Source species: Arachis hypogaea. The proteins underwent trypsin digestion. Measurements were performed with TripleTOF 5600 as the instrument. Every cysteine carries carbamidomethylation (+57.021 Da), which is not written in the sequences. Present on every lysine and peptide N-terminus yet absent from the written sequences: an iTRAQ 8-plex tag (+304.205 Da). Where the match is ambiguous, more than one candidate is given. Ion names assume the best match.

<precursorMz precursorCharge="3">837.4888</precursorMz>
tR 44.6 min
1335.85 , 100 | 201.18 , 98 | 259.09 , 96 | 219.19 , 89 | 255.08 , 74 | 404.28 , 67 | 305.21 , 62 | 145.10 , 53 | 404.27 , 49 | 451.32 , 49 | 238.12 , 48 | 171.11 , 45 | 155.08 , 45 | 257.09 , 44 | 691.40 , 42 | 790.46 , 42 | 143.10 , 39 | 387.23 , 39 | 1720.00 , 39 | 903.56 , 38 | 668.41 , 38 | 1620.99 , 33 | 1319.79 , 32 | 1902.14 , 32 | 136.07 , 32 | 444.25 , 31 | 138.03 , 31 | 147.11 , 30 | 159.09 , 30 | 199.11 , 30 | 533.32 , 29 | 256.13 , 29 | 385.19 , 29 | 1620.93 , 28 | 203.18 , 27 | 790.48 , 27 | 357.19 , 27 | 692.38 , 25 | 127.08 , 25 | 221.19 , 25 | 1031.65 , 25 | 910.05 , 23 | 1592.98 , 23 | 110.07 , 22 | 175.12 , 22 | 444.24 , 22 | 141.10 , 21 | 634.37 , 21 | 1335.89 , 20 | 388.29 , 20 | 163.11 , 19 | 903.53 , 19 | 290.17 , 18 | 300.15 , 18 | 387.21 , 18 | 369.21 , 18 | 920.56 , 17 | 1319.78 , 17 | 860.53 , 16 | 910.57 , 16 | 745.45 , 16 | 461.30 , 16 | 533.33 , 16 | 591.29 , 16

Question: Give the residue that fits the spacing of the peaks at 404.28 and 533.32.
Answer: The residue mass of glutamate (E) is 129.04, which matches the gap of 129.04.

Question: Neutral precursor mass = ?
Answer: 2509.445 Da, from (m/z − 1.00728) × 3.

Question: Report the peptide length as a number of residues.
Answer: Residues: 19.

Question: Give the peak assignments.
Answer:
- y2-H2O, 171.11
- int GPT-H2O, 238.12
- int GPT, 256.13
- y3, 290.17
- whole tag, 305.21
- y4-H2O, 369.21
- y4, 387.23
- b1, 404.28
- b2, 533.32
- b3, 634.37
- b4, 691.40
- b9++, 745.45
- b5, 790.46
- b11++, 860.53
- b6, 903.53
- b12++, 910.05
- b7, 1335.85
- a10, 1592.98
- b10, 1620.99
- b11, 1720.00
- b13-H2O, 1902.14

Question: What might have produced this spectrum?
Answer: VETGVLKPGMVVTFGPTGL
ID confidence: high

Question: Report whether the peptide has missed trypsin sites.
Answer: Missed sites: 0.

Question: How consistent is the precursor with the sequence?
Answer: Theoretical m/z 837.4886; mass error +0.3 ppm.

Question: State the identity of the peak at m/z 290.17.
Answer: m/z 290.17 represents y3, namely the last 3 residues (TGL), charge 1+.

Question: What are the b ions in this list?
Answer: b1, b2, b3, b4, b5, b6, b7, b9, b10, b11 and b12.